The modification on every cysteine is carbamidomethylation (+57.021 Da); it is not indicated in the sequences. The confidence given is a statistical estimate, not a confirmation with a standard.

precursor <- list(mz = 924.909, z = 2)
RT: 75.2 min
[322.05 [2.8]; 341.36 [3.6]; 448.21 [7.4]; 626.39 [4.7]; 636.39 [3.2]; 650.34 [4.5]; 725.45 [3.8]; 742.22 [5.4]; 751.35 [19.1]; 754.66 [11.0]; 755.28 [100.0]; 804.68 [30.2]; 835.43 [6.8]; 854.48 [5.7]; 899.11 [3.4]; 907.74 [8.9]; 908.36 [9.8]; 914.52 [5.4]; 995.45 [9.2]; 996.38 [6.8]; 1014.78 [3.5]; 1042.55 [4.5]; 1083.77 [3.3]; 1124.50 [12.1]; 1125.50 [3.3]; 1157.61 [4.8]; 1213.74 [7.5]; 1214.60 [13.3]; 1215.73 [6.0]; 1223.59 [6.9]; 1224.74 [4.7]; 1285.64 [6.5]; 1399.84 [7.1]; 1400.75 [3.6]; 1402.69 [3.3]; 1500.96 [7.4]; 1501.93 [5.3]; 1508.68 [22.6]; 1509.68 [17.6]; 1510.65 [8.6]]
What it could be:
1) LQVPGMVECPNCGEMK [90%]
Explained intensity: 59%; Bonds covered: 6 of 15; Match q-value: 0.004; From protein: Large ribosomal subunit protein bL32 (rpmF, A0A7V9Z4U3)
Ions assigned:
| m/z | ion |
|---|---|
| 341.36 | b3 |
| 626.39 | b6 |
| 725.45 | b7 |
| 755.28 | y13(2+) |
| 804.68 | y14(2+) |
| 835.43 | y7 |
| 854.48 | b8 |
| 995.45 | y8 |
| 996.38 | y8+i |
| 1124.50 | y9 |
| 1125.50 | y9+i |
| 1223.59 | y10 |
| 1224.74 | y10+i |
| 1508.68 | y13 |
| 1509.68 | y13+i |

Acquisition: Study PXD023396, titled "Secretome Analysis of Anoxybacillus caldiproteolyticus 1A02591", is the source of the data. Taxon: Thermaerobacillus caldiproteolyticus. Sample details: strain: 1A02591; material: culture supernatant (secretome); medium: casein medium (0.3% casein, 0.2% yeast extract, artificial seawater, pH 7.5); time: 12 h growth at 55°C; extract: TCA/acetone precipitated proteins, trypsin digest; genome: JAEILW000000000. The protease here was trypsin. Measured on LTQ Orbitrap Elite (CID). Expect fragment mass errors of up to 0.5 m/z.